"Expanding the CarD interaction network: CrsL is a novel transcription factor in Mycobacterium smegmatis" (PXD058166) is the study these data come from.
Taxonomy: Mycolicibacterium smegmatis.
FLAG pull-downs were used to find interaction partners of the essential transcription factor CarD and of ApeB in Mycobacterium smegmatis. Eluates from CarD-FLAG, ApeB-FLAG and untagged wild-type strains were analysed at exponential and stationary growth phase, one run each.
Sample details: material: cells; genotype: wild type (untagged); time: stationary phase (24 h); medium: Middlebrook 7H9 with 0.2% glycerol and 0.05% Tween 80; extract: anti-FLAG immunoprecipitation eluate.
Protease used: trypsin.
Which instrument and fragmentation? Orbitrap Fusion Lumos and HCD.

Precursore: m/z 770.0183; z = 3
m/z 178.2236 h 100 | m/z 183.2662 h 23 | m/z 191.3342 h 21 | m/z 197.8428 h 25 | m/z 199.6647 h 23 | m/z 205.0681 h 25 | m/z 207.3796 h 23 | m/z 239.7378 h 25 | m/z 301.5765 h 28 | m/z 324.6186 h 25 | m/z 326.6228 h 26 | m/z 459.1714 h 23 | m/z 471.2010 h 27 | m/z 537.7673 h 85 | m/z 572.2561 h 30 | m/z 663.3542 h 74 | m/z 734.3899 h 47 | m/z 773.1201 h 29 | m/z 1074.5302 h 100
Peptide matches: {"DIDDLIM(+15.99)GC(+57.02)GQPGGEAGFNIGR": "low, 60%", "none of these": "low, 40%"}
Neutral mass: 2307.033 Da
Fragment matches:
ion	m/z
b4+	459.17
y11++	537.77
b5+	572.26
y6+	663.35
y7+	734.39
y11+	1074.53